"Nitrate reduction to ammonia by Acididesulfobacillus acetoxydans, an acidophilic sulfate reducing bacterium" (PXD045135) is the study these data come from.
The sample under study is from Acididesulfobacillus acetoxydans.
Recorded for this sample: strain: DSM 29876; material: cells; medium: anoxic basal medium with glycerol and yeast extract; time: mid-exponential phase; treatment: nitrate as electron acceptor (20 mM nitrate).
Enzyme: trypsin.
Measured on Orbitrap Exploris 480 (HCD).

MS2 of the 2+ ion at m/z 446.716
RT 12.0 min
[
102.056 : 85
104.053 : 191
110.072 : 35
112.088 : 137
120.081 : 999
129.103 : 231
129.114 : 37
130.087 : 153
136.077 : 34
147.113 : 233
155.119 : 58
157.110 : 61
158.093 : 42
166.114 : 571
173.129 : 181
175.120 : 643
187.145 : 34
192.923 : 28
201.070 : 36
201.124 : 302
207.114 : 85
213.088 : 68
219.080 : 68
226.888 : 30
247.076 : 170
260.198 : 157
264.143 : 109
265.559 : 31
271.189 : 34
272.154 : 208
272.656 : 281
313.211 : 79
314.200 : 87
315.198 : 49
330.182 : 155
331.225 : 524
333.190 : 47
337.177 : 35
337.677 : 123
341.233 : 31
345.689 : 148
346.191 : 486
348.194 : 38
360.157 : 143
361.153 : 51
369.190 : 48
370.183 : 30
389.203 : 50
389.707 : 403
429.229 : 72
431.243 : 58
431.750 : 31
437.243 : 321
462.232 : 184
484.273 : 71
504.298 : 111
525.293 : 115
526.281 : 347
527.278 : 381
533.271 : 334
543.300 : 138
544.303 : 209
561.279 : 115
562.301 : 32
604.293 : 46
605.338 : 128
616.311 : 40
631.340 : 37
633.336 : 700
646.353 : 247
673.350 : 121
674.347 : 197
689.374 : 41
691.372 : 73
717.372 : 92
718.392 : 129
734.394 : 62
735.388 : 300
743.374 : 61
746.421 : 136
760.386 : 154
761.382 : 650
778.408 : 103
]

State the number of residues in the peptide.
It has 8 residues.

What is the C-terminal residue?
It is arginine (R).

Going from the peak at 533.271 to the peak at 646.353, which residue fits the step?
gap=113.082; residue=leucine or isoleucine (L/I); residue mass=113.084

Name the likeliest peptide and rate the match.
MDLAEASR (confidence 0.99)

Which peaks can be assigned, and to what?
102.056 Imm-E
104.053 Imm-M
112.088 Imm-R-NH3
129.114 Imm-R
157.110 y1-H2O
158.093 y1-NH3
175.120 y1
219.080 a2
247.076 b2
333.190 y3
360.157 b3
462.232 y4
533.271 y5
646.353 y6
743.374 y7-H2O
761.382 y7